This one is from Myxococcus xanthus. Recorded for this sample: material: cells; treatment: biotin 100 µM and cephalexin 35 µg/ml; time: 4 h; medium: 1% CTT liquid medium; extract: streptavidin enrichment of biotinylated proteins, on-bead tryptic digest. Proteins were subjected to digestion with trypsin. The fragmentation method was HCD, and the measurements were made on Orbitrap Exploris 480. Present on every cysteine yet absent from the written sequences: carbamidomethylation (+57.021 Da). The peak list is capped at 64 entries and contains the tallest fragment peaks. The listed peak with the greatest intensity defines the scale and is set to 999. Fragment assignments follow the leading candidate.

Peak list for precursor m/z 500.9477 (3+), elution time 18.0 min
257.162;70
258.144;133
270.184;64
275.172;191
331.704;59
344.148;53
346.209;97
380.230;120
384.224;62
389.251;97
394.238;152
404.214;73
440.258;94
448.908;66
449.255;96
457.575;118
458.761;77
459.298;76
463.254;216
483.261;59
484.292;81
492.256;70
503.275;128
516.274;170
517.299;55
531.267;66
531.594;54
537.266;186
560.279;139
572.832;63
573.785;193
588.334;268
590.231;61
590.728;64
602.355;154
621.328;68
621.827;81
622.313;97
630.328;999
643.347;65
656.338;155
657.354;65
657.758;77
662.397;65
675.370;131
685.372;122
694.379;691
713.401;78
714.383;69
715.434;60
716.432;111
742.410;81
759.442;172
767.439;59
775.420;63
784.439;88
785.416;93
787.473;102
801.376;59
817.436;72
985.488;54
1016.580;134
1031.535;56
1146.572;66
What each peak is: 275.17 y2 +QK | 346.21 y3 +A | 459.30 y4 +L | 588.33 y5 +E | 716.43 y6 +K | 787.47 y7 +A | 394.24 y7²⁺ | 458.76 y8²⁺ +E | 1031.54 y9 +D | 516.27 y9²⁺ | 1146.57 y10 +D | 573.79 y10²⁺ | 630.33 y11²⁺ +L | 694.38 y12²⁺ +K | 463.25 y12³⁺ | 785.42 b7 | 257.16 y2-H2O | 258.14 y2-NH3 | 621.33 y11-H2O²⁺ | 685.37 y12-H2O²⁺ | 344.15 int. LDD | 621.83 y11-H2O²⁺+i
Peptide candidates:
* LKLDDEAKELAQK (prob. 0.99)
Modifications: none
Theoretical neutral mass: 1499.8195 Da
Precursor mass error: +1.2 ppm
Share of listed intensity explained: 53%
Bonds covered: 11 of 12
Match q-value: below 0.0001
Observed mass: 1499.821 Da